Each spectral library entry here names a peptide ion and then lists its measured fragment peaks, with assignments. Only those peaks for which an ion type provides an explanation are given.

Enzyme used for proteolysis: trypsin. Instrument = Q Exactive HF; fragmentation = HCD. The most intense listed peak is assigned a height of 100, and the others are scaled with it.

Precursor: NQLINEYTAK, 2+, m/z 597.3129
> 243.11=100.0 <b2>
> 838.43=60.7 <y7>
> 226.08=53.2 <b2-NH3>
> 725.35=50.3 <y6>
> 136.08=48.2 <imm Y>
> 951.52=44.7 <y8>
> 356.19=33.9 <b3>
> 319.20=26.1 <y3>
> 147.11=23.2 <y1>
> 482.26=19.8 <y4>
> 244.09=17.1 <internal NE>
> 129.10=13.6 <y1-H2O>
> 218.15=11.5 <y2>
> 339.17=11.3 <b3-NH3>
> 531.29=11.0 <y9-H2O^2>
> 611.30=10.7 <y5>
> 407.16=8.9 <internal NEY>
> 130.09=8.2 <y1-NH3>
> 215.11=7.8 <a2>
> 101.07=7.0 <imm Q>
> 228.13=6.5 <internal IN>
> 357.18=6.1 <internal INE>
> 201.12=5.4 <y2-NH3>
> 508.20=5.4 <internal NEYT>
> 200.14=4.9 <y2-H2O>
> 708.32=4.9 <y6-NH3>
> 470.26=4.8 <internal LINE>
> 520.24=4.4 <internal INEY>
P(correct): 99%

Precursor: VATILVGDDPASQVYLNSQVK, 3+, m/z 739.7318
> 136.08=100.0 <imm Y>
> 851.45=92.2 <y7>
> 171.11=46.5 <b2>
> 101.07=46.2 <imm Q>
> 575.31=44.0 <y5>
> 272.16=43.1 <b3>
> 688.40=42.3 <y6>
> 950.53=40.7 <y8>
> 254.15=32.3 <b3-H2O>
> 498.33=32.2 <b5>
> 129.10=30.2 <y1-H2O>
> 367.23=28.3 <b4-H2O>
> 147.11=27.5 <y1>
> 461.27=24.8 <y4>
> 884.46=22.5 <b9>
> 480.32=22.4 <b5-H2O>
> 597.39=20.3 <b6>
> 143.12=18.1 <a2>
> 384.19=17.2 <internal PASQ>
P(correct): 99%

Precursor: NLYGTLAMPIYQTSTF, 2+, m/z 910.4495
> 136.08=100.0 <imm Y>
> 200.14=96.1 <a2>
> 228.13=61.6 <b2>
> 267.13=60.4 <y2>
> 292.13=47.2 <internal YQ>
> 166.09=46.9 <y1>
> 716.36=39.2 <b7-NH3>
> 502.27=39.2 <internal PIYQ>
> 211.14=35.8 <internal PI>
> 391.19=33.4 <b3>
> 183.15=29.5 <internal PI-CO>
> 189.09=29.4 <internal TS>
> 249.12=27.3 <y2-H2O>
> 956.47=25.0 <y8>
> 120.08=24.6 <imm F>
> 603.31=24.2 <internal PIYQT>
> 374.21=24.0 <internal PIY>
> 393.18=20.1 <internal YQT>
> 733.39=18.6 <b7>
> 715.38=18.4 <b7-H2O>
> 864.43=16.9 <b8>
> 161.09=16.7 <internal TS-CO>
> 847.41=16.5 <b8-NH3>
> 375.17=15.9 <internal YQT-H2O>
> 230.11=14.6 <internal QT>
> 644.34=13.6 <b6-H2O>
> 846.42=13.1 <b8-H2O>
> 101.07=12.9 <imm Q>
> 212.10=12.9 <internal QT-H2O>
> 662.36=12.6 <b6>
> 531.25=11.8 <b5-H2O>
> 549.26=11.7 <b5>
> 171.08=11.2 <internal TS-H2O>
> 583.27=10.1 <y5>
> 322.14=9.8 <internal YGT>
> 304.13=9.3 <internal YGT-H2O>
> 565.26=8.6 <y5-H2O>
> 728.33=8.0 <y6-H2O>
> 532.24=7.6 <b5-NH3>
> 746.34=7.6 <y6>
> 455.21=7.5 <y4>
P(correct): 99%

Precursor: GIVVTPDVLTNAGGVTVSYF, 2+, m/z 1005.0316
> 270.18=100.0 <b3>
> 136.08=95.2 <imm Y>
> 329.15=45.7 <y2>
> 171.11=43.0 <b2>
> 470.30=32.4 <b5>
> 369.25=25.6 <b4>
> 166.09=18.3 <y1>
> 781.44=17.7 <b8>
> 442.30=17.5 <a5>
> 270.15=16.6 <internal TVS-H2O>
> 312.15=12.0 <internal PDV>
> 300.19=11.4 <internal VVT>
> 143.12=10.4 <a2>
> 526.29=10.3 <internal PDVLT>
> 288.16=10.1 <internal TVS>
> 357.21=9.9 <internal GVTV>
> 120.08=9.7 <imm F>
> 425.24=9.5 <internal PDVL>
> 416.18=8.0 <y3>
> 1294.69=7.5 <b14>
> 1393.76=7.3 <b15>
> 341.25=6.8 <a4>
> 258.15=6.1 <internal GVT>
P(correct): 99%

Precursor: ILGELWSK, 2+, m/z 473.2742
> 199.18=100.0 <a2>
> 719.37=71.6 <y6>
> 159.09=40.3 <imm W>
> 832.46=37.1 <y7>
> 234.14=32.5 <y2>
> 420.22=32.2 <y3>
> 300.15=26.7 <internal LGE>
> 227.18=17.4 <b2>
> 129.10=15.6 <y1-H2O>
> 533.31=14.6 <y4>
> 147.11=13.9 <y1>
> 187.07=9.1 <internal GE>
> 130.09=7.4 <y1-NH3>
> 486.23=5.8 <internal GELW>
> 171.11=5.6 <internal LG>
> 143.12=4.6 <internal LG-CO>
> 662.35=4.2 <y5>
> 102.06=3.8 <imm E>
> 216.13=3.7 <y2-H2O>
> 413.24=3.3 <b4>
> 243.13=2.8 <internal EL>
P(correct): 99%